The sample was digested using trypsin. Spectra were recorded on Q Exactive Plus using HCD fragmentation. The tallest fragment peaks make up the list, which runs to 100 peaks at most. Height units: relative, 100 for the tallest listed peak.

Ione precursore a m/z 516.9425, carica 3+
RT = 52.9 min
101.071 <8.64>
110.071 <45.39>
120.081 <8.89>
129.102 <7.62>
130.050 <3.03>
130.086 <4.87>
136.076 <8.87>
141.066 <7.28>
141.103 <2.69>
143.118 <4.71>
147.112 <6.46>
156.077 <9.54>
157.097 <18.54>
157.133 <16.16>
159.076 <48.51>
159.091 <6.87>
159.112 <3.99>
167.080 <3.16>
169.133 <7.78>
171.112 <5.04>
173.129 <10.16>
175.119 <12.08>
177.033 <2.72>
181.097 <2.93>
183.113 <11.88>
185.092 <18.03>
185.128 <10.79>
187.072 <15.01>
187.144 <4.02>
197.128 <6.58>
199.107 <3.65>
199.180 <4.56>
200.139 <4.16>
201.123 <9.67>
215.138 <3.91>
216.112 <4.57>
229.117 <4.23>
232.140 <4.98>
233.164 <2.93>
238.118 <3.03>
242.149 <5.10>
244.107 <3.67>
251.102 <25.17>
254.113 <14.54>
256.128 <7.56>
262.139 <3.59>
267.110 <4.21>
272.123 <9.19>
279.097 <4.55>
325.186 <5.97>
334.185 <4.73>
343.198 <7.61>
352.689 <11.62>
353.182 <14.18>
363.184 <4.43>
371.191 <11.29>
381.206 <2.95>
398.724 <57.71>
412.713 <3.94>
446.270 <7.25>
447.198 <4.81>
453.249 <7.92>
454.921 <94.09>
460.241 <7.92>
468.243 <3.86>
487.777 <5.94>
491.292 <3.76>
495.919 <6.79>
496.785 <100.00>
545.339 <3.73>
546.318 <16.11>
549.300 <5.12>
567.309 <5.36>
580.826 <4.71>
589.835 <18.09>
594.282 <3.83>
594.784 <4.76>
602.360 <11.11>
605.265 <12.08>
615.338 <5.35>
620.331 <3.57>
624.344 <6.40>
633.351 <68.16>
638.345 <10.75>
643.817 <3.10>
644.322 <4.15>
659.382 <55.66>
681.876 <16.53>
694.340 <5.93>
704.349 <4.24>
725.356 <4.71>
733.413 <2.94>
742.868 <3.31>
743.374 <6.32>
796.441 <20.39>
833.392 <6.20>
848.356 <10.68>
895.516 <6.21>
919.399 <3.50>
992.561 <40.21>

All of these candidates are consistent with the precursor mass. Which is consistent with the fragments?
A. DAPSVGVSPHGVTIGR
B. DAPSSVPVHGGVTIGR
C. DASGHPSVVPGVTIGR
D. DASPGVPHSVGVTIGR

Answer: B
Matched b and y ions by option: 9 for A, 16 for B, 7 for C and 8 for D.

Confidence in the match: 99%
Identified fragments: 175.119: y1 | 232.140: y2 | 446.270: y4 | 545.339: y5 | 602.360: y6 | 659.382: y7 | 796.441: y8 | 398.724: y8++ | 895.516: y9 | 992.561: y10 | 496.785: y10++ | 546.318: y11++ | 589.835: y12++ | 633.351: y13++ | 681.876: y14++ | 454.921: y14+++ | 187.072: b2 | 487.777: y10-H2O++ | 580.826: y12-H2O++ | 624.344: y13-H2O++ | 159.076: a2 | 256.128: a3 | 129.102: internal GV-CO | 143.118: internal IG-CO | 157.097: internal GV | 167.080: internal PS-H2O | 169.133: internal VP-CO | 171.112: internal IG | 173.129: internal VT-CO | 183.113: internal VT-H2O | 185.092: internal PS | 187.144: internal TI-CO | 197.128: internal VP | 201.123: internal VT | 215.138: internal TI | 254.113: internal PSS-H2O | 272.123: internal PSS | 334.185: internal PVH | 371.191: internal PSSV | 468.243: internal PSSVP | 567.309: internal PSSVPV | 110.071: imm(H)